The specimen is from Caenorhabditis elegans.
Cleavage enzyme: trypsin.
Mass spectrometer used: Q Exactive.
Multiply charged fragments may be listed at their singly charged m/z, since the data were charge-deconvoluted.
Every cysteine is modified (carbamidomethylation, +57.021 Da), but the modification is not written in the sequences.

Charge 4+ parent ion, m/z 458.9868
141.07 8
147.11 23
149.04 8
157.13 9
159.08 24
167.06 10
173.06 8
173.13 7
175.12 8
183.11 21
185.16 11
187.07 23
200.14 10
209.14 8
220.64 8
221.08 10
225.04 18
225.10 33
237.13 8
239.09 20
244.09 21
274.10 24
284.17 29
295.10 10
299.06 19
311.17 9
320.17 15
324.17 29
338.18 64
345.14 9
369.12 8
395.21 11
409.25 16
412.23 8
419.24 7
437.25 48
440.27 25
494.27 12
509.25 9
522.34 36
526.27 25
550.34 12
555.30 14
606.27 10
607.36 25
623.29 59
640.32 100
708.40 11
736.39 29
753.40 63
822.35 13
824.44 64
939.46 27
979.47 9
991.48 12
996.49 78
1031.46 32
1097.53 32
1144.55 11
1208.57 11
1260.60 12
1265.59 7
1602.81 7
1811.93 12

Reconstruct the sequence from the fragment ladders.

Precursor: m/z 458.9868; charge: 4+; neutral mass: 1831.918 Da.

The y series goes from the C-terminus, and its starting value is water plus a proton (19.018):
y1 147.11: +128.09 = K
y2 284.17: +137.06 = H
y3 412.23: +128.06 = Q
y4 526.27: +114.04 = N
y5 640.32: +114.05 = N
y6 753.40: +113.08 = L/I
y7 824.44: +71.04 = A
y8 939.46: +115.02 = D
y9 996.49: +57.03 = G
y10 1097.53: +101.04 = T
Mass difference, last y ion to MH+: 735.40 = unidentified residues

The b-ion series, read from the N-terminus, with a start of 1.007 (one proton):
b ion 338.18: +337.17 = unidentified residues
b ion 437.25: +99.07 = V
b ion 550.34: +113.09 = L/I
b ion 607.36: +57.02 = G
b ion 736.39: +129.03 = E

That gives [337.17]VLGETGDALNNQHK; these steps do not settle the rest. L stands for leucine or isoleucine, which have the same mass.

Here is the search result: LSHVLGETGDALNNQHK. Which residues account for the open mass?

LSH weighs 337.175, for the gap of 337.17.
Whole peptide: calculated 1831.918 Da, measured 1831.918.

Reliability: 0.99
Annotation: TG-H2O internal 141.07 | y1 147.11 | TG internal 159.08 | GD internal 173.06 | a2 173.13 | b2-H2O 183.11 | GE internal 187.07 | HV-CO internal 209.14 | SH internal 225.10 | HV internal 237.13 | GDA internal 244.09 | TGD internal 274.10 | y2 284.17 | b3-H2O 320.17 | SHV internal 324.17 | b3 338.18 | GETG internal 345.14 | y3-NH3 395.21 | a4 409.25 | y3 412.23 | b4-H2O 419.24 | b4 437.25 | y4-NH3 509.25 | a5 522.34 | y4 526.27 | b5 550.34 | b6 607.36 | y5-NH3 623.29 | y5 640.32 | a7 708.40 | b7 736.39 | y6 753.40 | y7 824.44 | y8 939.46 | y9-NH3 979.47 | b10-H2O 991.48 | y9 996.49 | y10 1097.53 | y11-H2O 1208.57 | y12-H2O 1265.59